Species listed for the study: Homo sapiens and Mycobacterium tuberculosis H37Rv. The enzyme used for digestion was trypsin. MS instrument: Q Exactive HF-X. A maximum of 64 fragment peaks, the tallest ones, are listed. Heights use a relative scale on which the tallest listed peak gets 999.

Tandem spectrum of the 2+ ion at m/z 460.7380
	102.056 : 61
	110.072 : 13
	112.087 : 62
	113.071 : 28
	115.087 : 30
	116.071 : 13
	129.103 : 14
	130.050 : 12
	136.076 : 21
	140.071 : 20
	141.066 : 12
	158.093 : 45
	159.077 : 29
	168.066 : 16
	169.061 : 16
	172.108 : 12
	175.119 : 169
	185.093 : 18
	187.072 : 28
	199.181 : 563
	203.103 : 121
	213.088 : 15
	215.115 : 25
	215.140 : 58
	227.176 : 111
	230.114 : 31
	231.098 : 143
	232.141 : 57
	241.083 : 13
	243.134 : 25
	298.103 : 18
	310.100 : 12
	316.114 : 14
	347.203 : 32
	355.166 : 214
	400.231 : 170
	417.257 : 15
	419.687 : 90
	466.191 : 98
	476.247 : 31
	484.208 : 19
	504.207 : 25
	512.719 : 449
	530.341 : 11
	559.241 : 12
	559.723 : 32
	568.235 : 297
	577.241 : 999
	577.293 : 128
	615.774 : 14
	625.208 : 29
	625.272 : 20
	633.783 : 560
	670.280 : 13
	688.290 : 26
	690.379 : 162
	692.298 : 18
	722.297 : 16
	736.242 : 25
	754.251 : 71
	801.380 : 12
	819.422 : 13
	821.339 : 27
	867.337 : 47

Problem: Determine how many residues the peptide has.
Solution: Peptide length = 8 residues.

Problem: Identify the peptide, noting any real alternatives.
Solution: TEITEATR
Reliability: 0.99

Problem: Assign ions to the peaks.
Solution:
m/z 175.119: y1
m/z 690.379: y6
m/z 231.098: b2
m/z 577.293: y5
m/z 203.103: a2
m/z 112.087: immonium R-NH3
m/z 102.056: immonium E
m/z 158.093: y1-NH3
m/z 347.203: y3
m/z 476.247: y4
m/z 230.114: y4-NH3++
m/z 213.088: b2-H2O
m/z 819.422: y7

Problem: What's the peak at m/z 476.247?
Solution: m/z 476.247 is identified as y4, representing the last 4 residues (EATR), charge 1+.

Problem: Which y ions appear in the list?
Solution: y1, y3, y4, y5, y6 and y7.